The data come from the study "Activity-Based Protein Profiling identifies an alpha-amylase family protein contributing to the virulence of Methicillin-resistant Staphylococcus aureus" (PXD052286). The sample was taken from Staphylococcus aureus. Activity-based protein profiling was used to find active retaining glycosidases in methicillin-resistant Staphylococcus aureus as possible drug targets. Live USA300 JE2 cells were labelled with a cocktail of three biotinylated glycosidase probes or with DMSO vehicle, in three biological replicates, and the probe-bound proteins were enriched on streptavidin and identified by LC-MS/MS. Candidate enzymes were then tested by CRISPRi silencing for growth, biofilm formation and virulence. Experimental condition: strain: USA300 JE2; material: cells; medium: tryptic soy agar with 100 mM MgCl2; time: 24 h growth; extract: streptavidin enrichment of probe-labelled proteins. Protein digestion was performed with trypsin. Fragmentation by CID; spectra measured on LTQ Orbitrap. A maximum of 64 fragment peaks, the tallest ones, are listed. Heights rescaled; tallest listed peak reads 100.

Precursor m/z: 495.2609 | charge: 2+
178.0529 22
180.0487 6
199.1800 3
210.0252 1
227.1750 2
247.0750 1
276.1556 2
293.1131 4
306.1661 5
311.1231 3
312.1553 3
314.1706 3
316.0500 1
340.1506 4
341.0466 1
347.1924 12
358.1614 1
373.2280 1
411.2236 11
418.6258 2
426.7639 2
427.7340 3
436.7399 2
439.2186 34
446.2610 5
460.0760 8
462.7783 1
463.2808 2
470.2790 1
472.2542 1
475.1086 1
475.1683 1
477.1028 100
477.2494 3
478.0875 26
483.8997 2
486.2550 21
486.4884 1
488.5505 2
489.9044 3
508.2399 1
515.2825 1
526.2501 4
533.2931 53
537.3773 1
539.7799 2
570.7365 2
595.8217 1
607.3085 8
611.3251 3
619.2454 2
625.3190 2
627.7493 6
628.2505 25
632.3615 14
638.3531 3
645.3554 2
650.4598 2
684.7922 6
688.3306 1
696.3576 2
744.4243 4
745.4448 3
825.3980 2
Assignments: y5 (533.2931), b4-H2O (439.2186), p-H2O++ (486.2550), y6 (632.3615), y3 (347.1924), y4 (446.2610), b3-H2O (340.1506), b5-H2O (526.2501), y7 (745.4448), y2 (276.1556), b8-H2O (825.3980), b7-H2O (696.3576), b6-H2O (625.3190), b3 (358.1614), y7++ (373.2280), y5-H2O (515.2825)
Potential peptides:
  EDIVSVAEK 0.99
Error: -0.4 ppm
Share of listed intensity explained: 35%
Backbone bonds with an ion: 6 of 8
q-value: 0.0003